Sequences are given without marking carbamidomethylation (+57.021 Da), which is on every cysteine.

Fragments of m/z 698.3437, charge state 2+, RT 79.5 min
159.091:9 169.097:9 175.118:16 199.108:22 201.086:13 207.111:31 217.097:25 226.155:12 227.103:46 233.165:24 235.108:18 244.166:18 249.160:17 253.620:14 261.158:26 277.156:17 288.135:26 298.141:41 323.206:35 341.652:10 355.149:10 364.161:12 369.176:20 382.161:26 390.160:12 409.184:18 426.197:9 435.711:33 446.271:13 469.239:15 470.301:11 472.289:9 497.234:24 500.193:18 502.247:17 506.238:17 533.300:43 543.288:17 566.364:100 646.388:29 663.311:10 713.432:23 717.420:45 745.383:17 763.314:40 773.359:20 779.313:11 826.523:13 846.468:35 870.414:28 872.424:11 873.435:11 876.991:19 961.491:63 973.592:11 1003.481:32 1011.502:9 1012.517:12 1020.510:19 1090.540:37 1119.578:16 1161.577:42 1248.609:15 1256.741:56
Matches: {"FSAEDEALSSIAR": 0.90}
Modified residues: none
Monoisotopic mass: 1394.6678 Da
Precursor error: +3.6 ppm
Backbone bonds with an ion: 10 of 12
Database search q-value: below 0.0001
Precursor neutral mass: 1394.673 Da
Stretches of unproven order: S10-A12
Labelled peaks: 175.118 y1 | 207.111 a2 | 217.097 b2-H2O | 235.108 b2 | 288.135 b3-H2O | 446.271 y4 | 533.300 y5 | 646.388 y6 | 717.420 y7 | 846.468 y8 | 961.491 y9 | 1090.540 y10 | 1161.577 y11 | 1248.609 y12

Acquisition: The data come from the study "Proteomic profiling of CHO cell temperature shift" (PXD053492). Organism of origin: Cricetulus griseus. Sample details: strain: CHO-K1 (monoclonal antibody producing); material: cells; medium: SFM-II; treatment: 37 °C (no shift). The enzyme used for digestion was trypsin. Acquisition: HCD on Orbitrap Eclipse.